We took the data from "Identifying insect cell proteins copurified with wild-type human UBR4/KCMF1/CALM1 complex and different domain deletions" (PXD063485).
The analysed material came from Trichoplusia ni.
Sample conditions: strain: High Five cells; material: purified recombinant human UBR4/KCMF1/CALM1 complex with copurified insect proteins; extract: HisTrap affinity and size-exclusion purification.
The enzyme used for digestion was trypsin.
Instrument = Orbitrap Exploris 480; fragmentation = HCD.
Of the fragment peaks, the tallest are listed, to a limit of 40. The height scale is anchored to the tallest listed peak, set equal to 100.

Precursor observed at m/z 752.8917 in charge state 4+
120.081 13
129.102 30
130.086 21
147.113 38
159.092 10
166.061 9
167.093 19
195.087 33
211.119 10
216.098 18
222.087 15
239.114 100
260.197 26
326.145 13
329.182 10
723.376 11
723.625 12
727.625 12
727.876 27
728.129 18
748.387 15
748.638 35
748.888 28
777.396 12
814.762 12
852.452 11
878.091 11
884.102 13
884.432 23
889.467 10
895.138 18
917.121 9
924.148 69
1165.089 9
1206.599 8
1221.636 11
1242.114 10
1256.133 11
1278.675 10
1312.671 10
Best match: THSQLLELMPERSGNAHTRNFETVLK
Confidence: probable
Could also be: -
Mods: none
Chemical formula: C129H210N40O41S
Calculated monoisotopic mass: 3007.5298 Da
Mass error: +2.6 ppm
Backbone bonds with an ion: 9 of 25
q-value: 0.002
Taxon: Trichoplusia ni
Stretches of unproven order: E7-T23
Annotated peaks:
y1: 147.113
y2: 260.197
y20^2+: 1165.089
y21^2+: 1221.636
y21^3+: 814.762
y22^3+: 852.452
y23^3+: 895.138
y24^3+: 924.148
y25^4+: 727.625
b2: 239.114
b3: 326.145
b23^3+: 884.102
b24^3+: 917.121
y1-H2O: 129.102
y1-NH3: 130.086
a2: 211.119
p-H2O^4+: 748.387
p-NH3^4+: 748.638
internal SQ: 216.098
internal SQL: 329.182
imm F: 120.081
y25^4+ isotope: 727.876
y25^4+ 2nd isotope: 728.129
p-NH3^4+ isotope: 748.888
b23^3+ isotope: 884.432